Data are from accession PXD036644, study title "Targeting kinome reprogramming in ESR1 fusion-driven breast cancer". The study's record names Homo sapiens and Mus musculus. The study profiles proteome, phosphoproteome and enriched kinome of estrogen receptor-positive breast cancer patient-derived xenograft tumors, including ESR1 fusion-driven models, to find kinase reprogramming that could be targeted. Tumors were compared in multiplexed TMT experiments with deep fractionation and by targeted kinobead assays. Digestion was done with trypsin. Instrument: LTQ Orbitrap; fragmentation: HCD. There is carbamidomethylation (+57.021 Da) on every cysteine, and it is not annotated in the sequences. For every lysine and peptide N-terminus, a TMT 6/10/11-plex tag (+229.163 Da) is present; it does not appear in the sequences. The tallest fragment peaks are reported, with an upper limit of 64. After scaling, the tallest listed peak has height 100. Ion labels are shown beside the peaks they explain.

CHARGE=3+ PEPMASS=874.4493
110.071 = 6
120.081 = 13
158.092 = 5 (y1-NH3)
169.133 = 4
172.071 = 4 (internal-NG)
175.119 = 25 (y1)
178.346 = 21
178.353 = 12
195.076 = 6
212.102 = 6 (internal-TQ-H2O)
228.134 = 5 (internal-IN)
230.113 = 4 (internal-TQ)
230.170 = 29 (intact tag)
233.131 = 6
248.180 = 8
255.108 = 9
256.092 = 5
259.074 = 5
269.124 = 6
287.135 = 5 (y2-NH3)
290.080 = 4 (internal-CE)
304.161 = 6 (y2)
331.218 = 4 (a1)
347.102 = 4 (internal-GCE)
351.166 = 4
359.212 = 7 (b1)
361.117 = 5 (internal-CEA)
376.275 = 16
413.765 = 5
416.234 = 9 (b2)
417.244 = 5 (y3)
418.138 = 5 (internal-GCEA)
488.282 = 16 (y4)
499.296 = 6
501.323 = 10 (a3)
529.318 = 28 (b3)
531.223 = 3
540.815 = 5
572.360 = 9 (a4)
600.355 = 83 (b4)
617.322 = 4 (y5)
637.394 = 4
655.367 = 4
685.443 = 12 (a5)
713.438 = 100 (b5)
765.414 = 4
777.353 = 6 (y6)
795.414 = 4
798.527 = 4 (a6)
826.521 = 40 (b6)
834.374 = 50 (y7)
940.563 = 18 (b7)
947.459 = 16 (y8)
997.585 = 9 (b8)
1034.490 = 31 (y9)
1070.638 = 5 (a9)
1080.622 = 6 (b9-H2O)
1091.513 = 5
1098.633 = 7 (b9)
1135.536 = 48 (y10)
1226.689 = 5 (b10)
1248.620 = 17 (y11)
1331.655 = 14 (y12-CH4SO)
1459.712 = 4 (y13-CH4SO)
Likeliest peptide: EGLALINGTQM[+15.9949]ITSLGCEALER 99%
Precursor mass error: -5.4 ppm | Cleavages seen: 21 of 21 | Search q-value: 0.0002 | Protein match: Histidine ammonia-lyase (Hal, P35492) | Location: 301-322 | Order taken from the database: none